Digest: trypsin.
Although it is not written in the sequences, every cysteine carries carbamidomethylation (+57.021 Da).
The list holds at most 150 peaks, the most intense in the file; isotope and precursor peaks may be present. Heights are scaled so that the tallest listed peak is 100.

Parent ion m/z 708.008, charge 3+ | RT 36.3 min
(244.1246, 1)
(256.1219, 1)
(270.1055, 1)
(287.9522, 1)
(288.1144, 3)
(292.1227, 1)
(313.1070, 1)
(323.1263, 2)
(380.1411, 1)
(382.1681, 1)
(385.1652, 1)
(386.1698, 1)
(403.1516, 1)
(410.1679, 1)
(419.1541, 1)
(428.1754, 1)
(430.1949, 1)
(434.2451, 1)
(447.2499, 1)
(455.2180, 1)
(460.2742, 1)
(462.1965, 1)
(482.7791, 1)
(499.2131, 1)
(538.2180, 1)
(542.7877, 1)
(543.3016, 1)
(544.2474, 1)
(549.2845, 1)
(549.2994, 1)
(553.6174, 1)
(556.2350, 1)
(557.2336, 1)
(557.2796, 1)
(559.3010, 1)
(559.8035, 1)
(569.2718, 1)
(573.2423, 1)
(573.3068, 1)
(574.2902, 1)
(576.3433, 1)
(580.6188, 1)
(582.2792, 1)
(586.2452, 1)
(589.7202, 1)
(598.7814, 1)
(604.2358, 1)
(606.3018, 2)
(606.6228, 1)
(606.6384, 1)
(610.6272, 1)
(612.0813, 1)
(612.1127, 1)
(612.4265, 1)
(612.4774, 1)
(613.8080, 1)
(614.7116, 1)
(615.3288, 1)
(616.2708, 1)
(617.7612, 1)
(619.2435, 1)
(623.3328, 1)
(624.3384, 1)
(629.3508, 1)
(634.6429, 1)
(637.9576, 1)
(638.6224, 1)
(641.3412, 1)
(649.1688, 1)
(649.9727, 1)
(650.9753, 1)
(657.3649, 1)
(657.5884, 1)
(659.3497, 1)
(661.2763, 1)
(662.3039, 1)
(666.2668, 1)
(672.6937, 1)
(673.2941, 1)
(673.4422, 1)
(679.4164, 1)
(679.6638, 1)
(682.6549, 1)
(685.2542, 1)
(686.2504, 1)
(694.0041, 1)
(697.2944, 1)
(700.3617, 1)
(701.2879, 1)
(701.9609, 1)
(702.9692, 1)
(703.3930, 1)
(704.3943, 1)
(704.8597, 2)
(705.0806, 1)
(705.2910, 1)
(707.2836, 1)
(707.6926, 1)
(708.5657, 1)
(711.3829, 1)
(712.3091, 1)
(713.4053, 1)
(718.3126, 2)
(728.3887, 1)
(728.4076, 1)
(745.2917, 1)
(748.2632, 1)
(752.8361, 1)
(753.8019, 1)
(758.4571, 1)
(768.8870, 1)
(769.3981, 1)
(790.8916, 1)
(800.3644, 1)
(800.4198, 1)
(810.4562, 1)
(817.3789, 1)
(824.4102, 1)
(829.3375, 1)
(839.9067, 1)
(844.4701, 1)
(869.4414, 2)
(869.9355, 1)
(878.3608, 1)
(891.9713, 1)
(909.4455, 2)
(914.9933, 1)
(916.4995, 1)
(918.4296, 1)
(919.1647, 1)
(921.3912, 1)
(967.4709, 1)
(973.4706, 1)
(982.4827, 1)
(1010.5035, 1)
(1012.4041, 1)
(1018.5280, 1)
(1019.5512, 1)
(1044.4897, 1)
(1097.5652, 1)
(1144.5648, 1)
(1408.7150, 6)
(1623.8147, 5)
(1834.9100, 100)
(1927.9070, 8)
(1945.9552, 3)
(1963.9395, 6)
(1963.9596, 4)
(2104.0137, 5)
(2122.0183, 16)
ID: SAEPNSQYQVDTVKDALEK
Probability: 0.90
Share of listed intensity explained: 65%
Bonds covered: 11 of 18
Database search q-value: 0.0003
Neutral mass: 2121.002 Da
Order taken from the database: S1-A2, D11-V13, K14-D15, A16-K19
Matched peaks: 460.2742 (y4), 703.3930 (y6 +KD), 1018.5280 (y9 +DTV), 559.3010 (y10++ +V), 623.3328 (y11++ +Q), 1408.7150 (y12 +Y), 704.8597 (y12++), 768.8870 (y13++ +Q), 1623.8147 (y14 +S), 869.4414 (y15++ +N), 1834.9100 (y16 +P), 1963.9596 (y17 +E), 982.4827 (y17++), 288.1144 (b3 +SAE), 385.1652 (b4 +P), 499.2131 (b5 +N), 586.2452 (b6 +S), 557.2796 (y5-H2O), 909.4455 (y16-NH3++), 1945.9552 (y17-H2O), 973.4706 (y17-H2O++), 270.1055 (b3-H2O), 2122.0183 (parent), 428.1754 (int. EPNS), 718.3126 (int. PNSQYQ), 386.1698 (b4 13C), 704.3943 (y6 13C), 869.9355 (y15++ 13C)